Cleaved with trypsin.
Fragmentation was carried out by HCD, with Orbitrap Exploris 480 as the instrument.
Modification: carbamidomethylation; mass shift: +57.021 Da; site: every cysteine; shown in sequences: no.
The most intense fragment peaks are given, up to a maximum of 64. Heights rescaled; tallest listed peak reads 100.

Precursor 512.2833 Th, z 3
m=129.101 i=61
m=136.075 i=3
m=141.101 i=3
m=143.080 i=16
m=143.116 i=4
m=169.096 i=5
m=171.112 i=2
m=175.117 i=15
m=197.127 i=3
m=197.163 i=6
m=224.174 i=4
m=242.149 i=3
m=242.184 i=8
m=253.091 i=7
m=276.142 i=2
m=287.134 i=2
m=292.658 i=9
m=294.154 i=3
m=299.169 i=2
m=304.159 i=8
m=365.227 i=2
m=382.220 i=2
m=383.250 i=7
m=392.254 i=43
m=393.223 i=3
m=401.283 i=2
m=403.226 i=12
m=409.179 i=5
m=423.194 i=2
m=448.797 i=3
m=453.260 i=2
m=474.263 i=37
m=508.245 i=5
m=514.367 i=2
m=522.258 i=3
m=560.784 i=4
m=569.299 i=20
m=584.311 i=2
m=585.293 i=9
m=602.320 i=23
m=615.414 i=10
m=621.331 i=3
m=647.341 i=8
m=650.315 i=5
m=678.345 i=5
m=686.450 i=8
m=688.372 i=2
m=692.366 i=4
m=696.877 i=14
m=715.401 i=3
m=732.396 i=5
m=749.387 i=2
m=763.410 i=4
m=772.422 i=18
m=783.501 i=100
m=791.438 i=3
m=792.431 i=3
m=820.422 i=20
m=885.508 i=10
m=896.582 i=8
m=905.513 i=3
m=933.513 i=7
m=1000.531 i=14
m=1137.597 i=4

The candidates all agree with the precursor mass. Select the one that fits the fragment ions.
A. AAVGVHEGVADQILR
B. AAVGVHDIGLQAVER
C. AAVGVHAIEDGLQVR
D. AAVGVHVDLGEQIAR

B = AAVGVHDIGLQAVER. How many b and y ions match? 13 for A, 21 for B, 10 for C and 11 for D.

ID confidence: very high
Fragment matches:
b2: 143.08
internal AV-CO: 143.12
internal AV: 171.11
y1: 175.12
b3: 242.15
internal HD: 253.09
y2-NH3: 287.13
y5-H2O^2: 292.66
internal GVH: 294.15
b4: 299.17
y2: 304.16
internal VGVH: 393.22
y3: 403.23
internal GVHD: 409.18
internal HDIG: 423.19
y4: 474.26
y10-NH3^2: 560.78
y10^2: 569.30
y5-H2O: 584.31
y5-NH3: 585.29
y5: 602.32
y12^2: 647.34
b7: 650.32
y13-NH3^2: 688.37
y13^2: 696.88
y6: 715.40
y14^2: 732.40
b8: 763.41
y7: 772.42
a9: 792.43
b9: 820.42
y8: 885.51
a10: 905.51
b10: 933.51
y9: 1000.53
y10: 1137.60
Probable co-eluting peptide: KLPATIILR (2+), giving b2 242.18, y3 401.28, y4 514.37, y5 615.41, y6 686.45, y7 783.50, y8 896.58